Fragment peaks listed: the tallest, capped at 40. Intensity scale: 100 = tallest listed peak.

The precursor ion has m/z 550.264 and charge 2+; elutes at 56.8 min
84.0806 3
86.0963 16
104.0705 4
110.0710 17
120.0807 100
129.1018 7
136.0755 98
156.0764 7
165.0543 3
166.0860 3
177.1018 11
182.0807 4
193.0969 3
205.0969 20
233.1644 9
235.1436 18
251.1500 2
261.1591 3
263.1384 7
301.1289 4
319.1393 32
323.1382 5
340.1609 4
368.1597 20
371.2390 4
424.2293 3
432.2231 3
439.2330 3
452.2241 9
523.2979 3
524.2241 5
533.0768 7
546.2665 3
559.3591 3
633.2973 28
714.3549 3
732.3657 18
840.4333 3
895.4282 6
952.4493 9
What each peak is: y1 +Y = 182.08; y2 +H = 319.14; y3 +I = 432.22; y4 +N = 546.27; y5 +S = 633.30; y6 +V = 732.37; y7 +Y = 895.43; y8 +G = 952.45; b2 +FG = 205.10; b3 +Y = 368.16; y2-H2O = 301.13; y6-H2O = 714.35; a2 = 177.10; a3 = 340.16; YV-CO internal = 235.14; IH internal = 251.15; YV internal = 263.14; SNIH internal = 452.22; immonium L/I = 86.10; immonium H = 110.07; immonium F = 120.08; immonium Y = 136.08
Best candidate: FGYVSNIHY, 99%
Modified residues: none
Elemental formula: C53H70N12O14
Theoretical neutral mass: 1098.5134 Da
Cleavages seen: 8 of 8
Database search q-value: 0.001
Neutral mass: 1098.513 Da
Order taken from the database: none

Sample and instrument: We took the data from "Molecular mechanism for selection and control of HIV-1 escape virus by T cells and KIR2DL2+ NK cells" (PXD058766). Organisms in this study: Homo sapiens and Human immunodeficiency virus 1. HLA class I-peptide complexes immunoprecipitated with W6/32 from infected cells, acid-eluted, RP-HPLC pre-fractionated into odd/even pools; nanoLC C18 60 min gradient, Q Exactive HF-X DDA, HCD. Sample conditions: strain: CD4.221-C*12:02; material: B lymphoblastoid cells; treatment: HIV-1 NL4-3 infection; genotype: virus wild type; time: 3 days post infection; extract: HLA class I peptides (W6/32 immunoprecipitation); fraction: odd fraction pool. The samples were not digested with a protease.